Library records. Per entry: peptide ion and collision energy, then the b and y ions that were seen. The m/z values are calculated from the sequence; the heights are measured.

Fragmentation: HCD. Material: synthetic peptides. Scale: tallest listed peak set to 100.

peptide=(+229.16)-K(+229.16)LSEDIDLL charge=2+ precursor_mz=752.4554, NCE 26
245.19 / 2% = y2
458.80 / 4% = b4^2
516.31 / 35% = b5^2
572.85 / 12% = b6^2
587.43 / 1% = b1
630.37 / 100% = b7^2
686.91 / 51% = b8^2
1031.61 / 1% = b5
1259.72 / 2% = b7

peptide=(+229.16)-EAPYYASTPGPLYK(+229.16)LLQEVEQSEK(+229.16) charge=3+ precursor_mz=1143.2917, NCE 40
359.21 / 100% = b1
376.28 / 46% = y1
430.25 / 87% = b2
505.32 / 19% = y2
527.30 / 14% = b3
592.35 / 29% = y3
690.37 / 41% = b4
720.41 / 22% = y4
849.45 / 26% = y5
853.43 / 31% = b5
895.03 / 5% = y11^2
924.47 / 32% = b6
948.52 / 20% = y6
976.56 / 7% = y12^2
999.04 / 17% = b14^2
1011.50 / 29% = b7
1055.58 / 11% = b15^2
1077.56 / 21% = y7
1081.63 / 11% = y14^2
1112.13 / 5% = b16^2
1112.55 / 21% = b8
1158.66 / 29% = y16^2
1176.16 / 4% = b17^2
1205.62 / 21% = y8
1240.68 / 6% = b18^2
1266.62 / 7% = b10
1288.22 / 6% = y19^2
1318.71 / 18% = y9
1431.79 / 12% = y10

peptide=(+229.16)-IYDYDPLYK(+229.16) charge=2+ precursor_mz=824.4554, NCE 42
343.25 / 77% = b1
376.28 / 67% = y1
506.32 / 22% = b2
539.34 / 56% = y2
621.34 / 93% = b3
652.42 / 12% = y3
749.48 / 100% = y4
784.41 / 10% = b4
864.50 / 5% = y5
899.43 / 61% = b5
996.49 / 4% = b6
1027.57 / 3% = y6
1109.57 / 3% = b7
1142.59 / 2% = y7
1305.66 / 2% = y8

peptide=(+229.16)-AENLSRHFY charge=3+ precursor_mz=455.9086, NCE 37
182.08 / 32% = y1
301.21 / 30% = b1
329.15 / 8% = y2
430.25 / 59% = b2
450.76 / 100% = b6^2
466.21 / 6% = y3
519.29 / 22% = b7^2
544.29 / 76% = b3
622.31 / 6% = y4
657.38 / 22% = b4
709.34 / 33% = y5
744.41 / 24% = b5
822.43 / 6% = y6
900.51 / 15% = b6

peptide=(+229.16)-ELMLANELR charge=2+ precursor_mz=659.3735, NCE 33
175.12 / 48% = y1
288.20 / 100% = y2
359.21 / 35% = b1
417.25 / 4% = y3
472.30 / 22% = b2
531.29 / 2% = y4
602.33 / 10% = y5
603.34 / 31% = b3
715.41 / 14% = y6
716.42 / 31% = b4
787.46 / 23% = b5
846.45 / 14% = y7
901.50 / 16% = b6
959.53 / 24% = y8
1030.54 / 51% = b7
1143.63 / 11% = b8

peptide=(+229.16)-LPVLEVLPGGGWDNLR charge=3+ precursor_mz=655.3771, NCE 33
175.12 / 4% = y1
288.20 / 3% = y2
343.25 / 9% = b1
402.25 / 11% = y3
486.24 / 57% = y9^2
517.27 / 3% = y4
539.38 / 18% = b3
542.78 / 4% = y10^2
652.46 / 20% = b4
760.37 / 4% = y6
781.50 / 89% = b5
817.40 / 11% = y7
874.42 / 26% = y8
880.57 / 45% = b6
971.47 / 100% = y9
993.65 / 20% = b7
1084.55 / 3% = y10

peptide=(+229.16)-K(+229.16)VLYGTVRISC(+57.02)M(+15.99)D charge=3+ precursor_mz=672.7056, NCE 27
134.04 / 1% = y1
281.08 / 12% = y2
294.22 / 23% = b1^2
343.75 / 50% = b2^2
400.29 / 100% = b3^2
441.11 / 7% = y3
481.83 / 43% = b4^2
510.34 / 13% = b5^2
528.14 / 3% = y4
560.86 / 11% = b6^2
587.43 / 6% = b1
610.39 / 9% = b7^2
688.44 / 8% = b8^2
788.50 / 6% = b10^2
797.33 / 3% = y6
868.52 / 4% = b11^2
896.40 / 2% = y7
1054.47 / 8% = y9
1217.53 / 9% = y10
1330.61 / 3% = y11